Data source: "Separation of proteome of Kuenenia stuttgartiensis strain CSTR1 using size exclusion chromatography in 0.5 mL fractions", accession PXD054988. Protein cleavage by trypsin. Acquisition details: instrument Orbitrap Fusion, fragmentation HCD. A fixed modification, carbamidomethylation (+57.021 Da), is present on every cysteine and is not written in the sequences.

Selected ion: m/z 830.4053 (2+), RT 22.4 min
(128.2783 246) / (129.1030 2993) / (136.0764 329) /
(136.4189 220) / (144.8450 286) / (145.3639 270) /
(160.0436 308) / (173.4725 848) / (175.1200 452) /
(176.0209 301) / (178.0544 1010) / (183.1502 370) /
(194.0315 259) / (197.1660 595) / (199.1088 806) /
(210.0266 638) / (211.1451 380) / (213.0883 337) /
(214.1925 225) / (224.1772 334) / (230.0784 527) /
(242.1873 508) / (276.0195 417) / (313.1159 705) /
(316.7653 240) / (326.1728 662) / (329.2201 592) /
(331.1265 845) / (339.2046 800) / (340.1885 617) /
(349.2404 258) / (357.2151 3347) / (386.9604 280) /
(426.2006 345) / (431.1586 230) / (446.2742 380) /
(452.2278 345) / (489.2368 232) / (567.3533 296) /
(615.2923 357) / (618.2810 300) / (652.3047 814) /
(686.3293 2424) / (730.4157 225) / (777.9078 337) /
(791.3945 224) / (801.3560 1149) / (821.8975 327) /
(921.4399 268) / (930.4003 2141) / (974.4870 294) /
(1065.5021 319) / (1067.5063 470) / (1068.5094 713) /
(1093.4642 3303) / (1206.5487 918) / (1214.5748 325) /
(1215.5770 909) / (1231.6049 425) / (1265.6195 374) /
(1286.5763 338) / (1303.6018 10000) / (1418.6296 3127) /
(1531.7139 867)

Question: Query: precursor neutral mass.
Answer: 1658.796 Da; that is (m/z − 1.00728) times 2.

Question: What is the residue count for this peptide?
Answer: A total of 13 residues.

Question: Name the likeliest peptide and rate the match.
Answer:
- KIDPLYEDAYYNR (firm, 99%)

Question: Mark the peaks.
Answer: immonium Y at 136.0764 | y1 at 175.1200 | internal-PL-CO at 183.1502 | internal-PL at 211.1451 | internal-DP at 213.0883 | a2 at 214.1925 | b2-H2O at 224.1772 | b2 at 242.1873 | internal-IDP at 326.1728 | a3 at 329.2201 | b3-H2O at 339.2046 | b3-NH3 at 340.1885 | b3 at 357.2151 | y3 at 452.2278 | internal-DPLY at 489.2368 | b5 at 567.3533 | y4 at 615.2923 | internal-PLYED at 618.2810 | y10²⁺ at 652.3047 | y5 at 686.3293 | b6 at 730.4157 | y6 at 801.3560 | parent-NH3²⁺ at 821.8975 | y7 at 930.4003 | b8 at 974.4870 | y8 at 1093.4642 | y9 at 1206.5487 | y10-NH3 at 1286.5763 | y10 at 1303.6018 | y11 at 1418.6296 | y12 at 1531.7139

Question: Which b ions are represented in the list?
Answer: b2, b3, b5, b6 and b8.